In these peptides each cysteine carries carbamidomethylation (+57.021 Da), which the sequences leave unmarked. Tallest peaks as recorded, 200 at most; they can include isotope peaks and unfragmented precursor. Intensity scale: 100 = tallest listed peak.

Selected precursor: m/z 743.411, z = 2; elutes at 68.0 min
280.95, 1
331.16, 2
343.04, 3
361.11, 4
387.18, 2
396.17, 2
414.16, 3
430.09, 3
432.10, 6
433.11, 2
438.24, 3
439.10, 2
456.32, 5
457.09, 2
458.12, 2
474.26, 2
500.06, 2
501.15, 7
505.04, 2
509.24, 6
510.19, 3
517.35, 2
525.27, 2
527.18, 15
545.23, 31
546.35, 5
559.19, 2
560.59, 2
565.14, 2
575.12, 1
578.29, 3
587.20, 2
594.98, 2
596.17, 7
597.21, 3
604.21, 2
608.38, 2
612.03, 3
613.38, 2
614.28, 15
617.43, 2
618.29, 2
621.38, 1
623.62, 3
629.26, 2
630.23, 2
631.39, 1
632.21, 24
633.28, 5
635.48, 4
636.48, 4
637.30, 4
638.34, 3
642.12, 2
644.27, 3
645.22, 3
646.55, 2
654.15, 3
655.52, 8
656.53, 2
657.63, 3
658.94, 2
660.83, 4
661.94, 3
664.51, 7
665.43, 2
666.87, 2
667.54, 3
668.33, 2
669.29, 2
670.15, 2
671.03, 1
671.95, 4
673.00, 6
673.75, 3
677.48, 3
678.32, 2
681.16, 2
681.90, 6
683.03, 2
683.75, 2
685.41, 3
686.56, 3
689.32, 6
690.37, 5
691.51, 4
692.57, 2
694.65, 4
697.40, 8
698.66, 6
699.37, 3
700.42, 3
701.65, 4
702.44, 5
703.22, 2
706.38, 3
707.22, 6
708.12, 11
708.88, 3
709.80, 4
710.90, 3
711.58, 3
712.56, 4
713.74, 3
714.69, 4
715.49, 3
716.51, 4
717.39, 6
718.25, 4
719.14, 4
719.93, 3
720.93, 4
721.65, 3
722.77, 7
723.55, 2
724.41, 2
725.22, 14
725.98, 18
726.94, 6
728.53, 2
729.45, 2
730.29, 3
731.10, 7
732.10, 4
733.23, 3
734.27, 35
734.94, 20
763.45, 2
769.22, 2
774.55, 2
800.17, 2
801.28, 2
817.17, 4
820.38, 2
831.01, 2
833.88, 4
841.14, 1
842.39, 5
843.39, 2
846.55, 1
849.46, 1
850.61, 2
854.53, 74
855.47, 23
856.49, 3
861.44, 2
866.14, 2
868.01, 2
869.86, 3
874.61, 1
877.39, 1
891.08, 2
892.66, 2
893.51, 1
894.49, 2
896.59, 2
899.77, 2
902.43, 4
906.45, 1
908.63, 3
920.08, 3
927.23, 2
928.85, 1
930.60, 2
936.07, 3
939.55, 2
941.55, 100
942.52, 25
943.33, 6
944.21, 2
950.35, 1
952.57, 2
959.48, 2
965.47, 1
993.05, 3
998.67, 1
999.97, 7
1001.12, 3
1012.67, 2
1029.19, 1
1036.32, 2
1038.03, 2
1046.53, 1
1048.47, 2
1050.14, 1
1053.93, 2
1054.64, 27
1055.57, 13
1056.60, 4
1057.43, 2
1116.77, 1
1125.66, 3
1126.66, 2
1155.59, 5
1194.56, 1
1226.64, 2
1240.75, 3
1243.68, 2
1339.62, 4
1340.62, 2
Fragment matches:
- 331.16: y_3
- 361.11: b_4
- 414.16: b_5-H2O
- 432.10: b_5
- 433.11: b_5 isotope
- 527.18: b_6-H2O
- 545.23: b_6 or y_5
- 614.28: b_7-H2O
- 632.21: b_7
- 633.28: b_7 isotope
- 708.12: y_14 2+
- 734.27: p-H2O 2+
- 842.39: b_9
- 843.39: b_9 isotope
- 854.53: y_8
- 855.47: y_8 isotope
- 941.55: y_9
- 942.52: y_9 isotope
- 1054.64: y_10
- 1055.57: y_10 isotope
- 1125.66: y_11
- 1126.66: y_11 isotope
- 1155.59: b_12
- 1240.75: y_12
- 1339.62: b_14
- 1340.62: b_14 isotope
Possible peptides:
  ASSDALSPLVDVALK (very high)
Modifications: none; Chemical formula: C65H112N16O23; Theoretical neutral mass: 1484.8086 Da; Intensity explained: 45%; Bond coverage: 9 of 14; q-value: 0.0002; Order not shown by the fragments: P8-L9, V10-V12, A13-L14

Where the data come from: Digest: trypsin. Fragment ions were generated by CID. Low-resolution MS/MS; allow 0.5 m/z on fragment masses.